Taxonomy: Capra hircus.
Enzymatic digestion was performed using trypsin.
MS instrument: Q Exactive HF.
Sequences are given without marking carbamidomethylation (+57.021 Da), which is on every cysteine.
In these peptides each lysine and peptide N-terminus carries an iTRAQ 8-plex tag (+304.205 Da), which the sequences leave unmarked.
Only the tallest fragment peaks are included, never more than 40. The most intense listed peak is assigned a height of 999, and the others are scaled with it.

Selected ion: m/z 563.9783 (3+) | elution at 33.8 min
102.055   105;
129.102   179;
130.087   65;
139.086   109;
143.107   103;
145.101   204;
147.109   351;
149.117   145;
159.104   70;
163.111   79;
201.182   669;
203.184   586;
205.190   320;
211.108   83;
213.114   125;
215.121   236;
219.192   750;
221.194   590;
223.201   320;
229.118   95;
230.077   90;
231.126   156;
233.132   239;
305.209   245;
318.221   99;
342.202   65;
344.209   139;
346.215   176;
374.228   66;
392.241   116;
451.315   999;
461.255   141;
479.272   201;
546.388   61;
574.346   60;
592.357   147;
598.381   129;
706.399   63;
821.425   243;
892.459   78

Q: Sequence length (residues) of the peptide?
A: Number of residues: 10.

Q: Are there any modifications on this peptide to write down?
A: The answer is no.

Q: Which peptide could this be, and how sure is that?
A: SSINDAAEFK
Conf.: firm, 99%
Close rivals: -

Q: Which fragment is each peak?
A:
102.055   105 imm(E);
129.102   179 ?;
130.087   65 ?;
139.086   109 ?;
143.107   103 ?;
145.101   204 ?;
147.109   351 ?;
149.117   145 ?;
159.104   70 ?;
163.111   79 ?;
201.182   669 ?;
203.184   586 ?;
205.190   320 ?;
211.108   83 ?;
213.114   125 ?;
215.121   236 ?;
219.192   750 ?;
221.194   590 ?;
223.201   320 ?;
229.118   95 ?;
230.077   90 ?;
231.126   156 ?;
233.132   239 ?;
305.209   245 intact tag;
318.221   99 ?;
342.202   65 ?;
344.209   139 ?;
346.215   176 ?;
374.228   66 ?;
392.241   116 b1;
451.315   999 y1;
461.255   141 ?;
479.272   201 b2;
546.388   61 ?;
574.346   60 b3-H2O;
592.357   147 b3;
598.381   129 y2;
706.399   63 b4;
821.425   243 b5;
892.459   78 b6

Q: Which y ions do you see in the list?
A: y1 and y2.

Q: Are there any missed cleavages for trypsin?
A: There are none.

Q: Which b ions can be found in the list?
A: b1, b2, b3, b4, b5 and b6.

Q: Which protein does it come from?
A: Unconventional myosin-Id (A0A8C2RX76), residues 239 to 248; number of other genes with the same peptide: 3.